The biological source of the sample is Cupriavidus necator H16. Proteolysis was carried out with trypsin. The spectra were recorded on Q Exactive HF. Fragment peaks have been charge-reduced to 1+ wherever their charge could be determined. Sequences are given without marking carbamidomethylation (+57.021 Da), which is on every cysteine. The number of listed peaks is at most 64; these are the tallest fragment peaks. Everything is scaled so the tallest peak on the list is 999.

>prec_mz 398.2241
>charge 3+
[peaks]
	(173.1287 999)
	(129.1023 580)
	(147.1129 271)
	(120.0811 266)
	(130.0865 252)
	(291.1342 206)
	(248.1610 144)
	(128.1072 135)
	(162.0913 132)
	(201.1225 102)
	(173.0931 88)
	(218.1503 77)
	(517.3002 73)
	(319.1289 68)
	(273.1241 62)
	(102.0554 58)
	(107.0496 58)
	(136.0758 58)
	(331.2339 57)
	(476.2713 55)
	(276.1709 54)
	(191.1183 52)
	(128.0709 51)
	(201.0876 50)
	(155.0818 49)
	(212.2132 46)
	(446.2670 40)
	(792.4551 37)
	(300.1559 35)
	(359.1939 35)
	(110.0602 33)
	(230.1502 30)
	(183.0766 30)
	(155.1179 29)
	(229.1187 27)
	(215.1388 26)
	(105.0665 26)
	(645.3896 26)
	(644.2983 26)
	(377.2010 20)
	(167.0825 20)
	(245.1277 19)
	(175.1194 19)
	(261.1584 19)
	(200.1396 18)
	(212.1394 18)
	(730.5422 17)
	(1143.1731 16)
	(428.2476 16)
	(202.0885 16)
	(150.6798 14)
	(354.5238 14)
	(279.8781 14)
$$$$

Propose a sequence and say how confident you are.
{"SIEAFKADLAK": "very high, 99%"}

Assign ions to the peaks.
Imm-E 102.0554 | Imm-F 120.0811 | y_1-H2O 129.1023 | y_1-NH3 130.0865 | y_1 147.1129 | internal-EA-CO 173.0931 | a_2 173.1287 | internal-EA-H2O 183.0766 | y_2-H2O 200.1396 | internal-EA 201.0876 | b_2 201.1225 | internal-EA iso1 202.0885 | y_2 218.1503 | internal-DL 229.1187 | internal-FK 276.1709 | internal-ADL 300.1559 | y_3 331.2339 | y_4-H2O 428.2476 | y_4 446.2670 | y_5 517.3002 | y_6 645.3896 | y_7 792.4551

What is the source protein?
Ribosome-recycling factor (frr, Q0KA19), residues 17 to 27.

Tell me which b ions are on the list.
b2.